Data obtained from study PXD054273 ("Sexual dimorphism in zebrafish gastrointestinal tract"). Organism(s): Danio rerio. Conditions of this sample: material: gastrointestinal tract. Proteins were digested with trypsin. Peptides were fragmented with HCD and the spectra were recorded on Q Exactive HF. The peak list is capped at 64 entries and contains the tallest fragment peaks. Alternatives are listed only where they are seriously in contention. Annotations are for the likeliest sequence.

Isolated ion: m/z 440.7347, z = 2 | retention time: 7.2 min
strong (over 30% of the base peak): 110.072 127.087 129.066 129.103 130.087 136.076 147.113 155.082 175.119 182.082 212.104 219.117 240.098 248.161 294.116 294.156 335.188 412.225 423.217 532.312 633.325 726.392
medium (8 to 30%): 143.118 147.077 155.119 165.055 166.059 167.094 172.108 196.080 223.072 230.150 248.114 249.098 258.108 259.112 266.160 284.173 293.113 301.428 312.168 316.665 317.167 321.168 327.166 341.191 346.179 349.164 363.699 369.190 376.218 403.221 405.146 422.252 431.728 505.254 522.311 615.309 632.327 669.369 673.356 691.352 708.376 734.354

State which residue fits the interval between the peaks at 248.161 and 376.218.
For a gap of 128.057, the match is glutamine (Q), with residue mass 128.059.

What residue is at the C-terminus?
Residue: lysine (K).

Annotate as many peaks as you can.
147.11 [y1] | 248.16 [y2] | 376.22 [y3] | 532.31 [y5] | 669.37 [y6] | 335.19 [y6++] | 726.39 [y7] | 363.70 [y7++] | 412.23 [y8++] | 155.08 [b2] | 212.10 [b3] | 349.16 [b4] | 505.25 [b6] | 734.35 [b8] | 129.10 [y1-H2O] | 130.09 [y1-NH3] | 230.15 [y2-H2O] | 708.38 [y7-H2O] | 403.22 [y8-H2O++] | 127.09 [a2] | 321.17 [a4] | 431.73 [precursor-H2O++] | 294.16 [internal HGV] | 110.07 [Imm-H]

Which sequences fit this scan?
GPGHGVQTK (99%)

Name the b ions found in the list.
b2, b3, b4, b6 and b8.

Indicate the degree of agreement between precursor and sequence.
Theoretical m/z = 440.7354, thus error = -1.6 ppm.